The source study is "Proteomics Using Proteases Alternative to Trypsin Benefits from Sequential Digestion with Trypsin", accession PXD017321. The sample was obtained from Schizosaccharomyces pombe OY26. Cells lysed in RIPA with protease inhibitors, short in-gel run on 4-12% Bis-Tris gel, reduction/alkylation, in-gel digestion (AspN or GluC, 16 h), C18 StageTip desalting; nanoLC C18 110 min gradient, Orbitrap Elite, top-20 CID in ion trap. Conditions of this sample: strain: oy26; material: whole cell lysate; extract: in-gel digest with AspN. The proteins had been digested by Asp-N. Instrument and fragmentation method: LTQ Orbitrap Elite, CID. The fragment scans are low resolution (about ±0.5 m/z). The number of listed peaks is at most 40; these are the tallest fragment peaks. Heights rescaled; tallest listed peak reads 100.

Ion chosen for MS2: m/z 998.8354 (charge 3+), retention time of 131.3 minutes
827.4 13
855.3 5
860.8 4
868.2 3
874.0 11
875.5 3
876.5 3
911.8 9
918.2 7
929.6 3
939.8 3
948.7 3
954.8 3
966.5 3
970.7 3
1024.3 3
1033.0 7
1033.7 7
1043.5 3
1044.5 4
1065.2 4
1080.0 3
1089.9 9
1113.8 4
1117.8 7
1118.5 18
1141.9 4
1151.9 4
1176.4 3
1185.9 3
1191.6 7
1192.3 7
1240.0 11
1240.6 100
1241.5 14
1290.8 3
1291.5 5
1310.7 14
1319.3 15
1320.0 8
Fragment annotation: 875.5: y14++; 1033.0: y17++ +TVD; 1089.9: y18++ +L; 1118.5: y19++ +G; 1191.6: y20++ +F; 1240.6: y21++ +P; 827.4: y21+++; 1290.8: y22++ +T; 1319.3: y23++ +G; 874.0: y23-H2O+++; 1310.7: y23-NH3++ or y23-H2O++
Rank 1: DELGTPFGLTVDFETLQNETITLRER
Confidence: 90%
Other candidates: none
Mods: none
Calculated mass: 2993.4982 Da
Precursor error: -4.6 ppm
Protein's organism: Schizosaccharomyces pombe
Neutral mass: 2993.484 Da
Order not fixed by the main ion series: D1-L3, T10-D12, F13-R26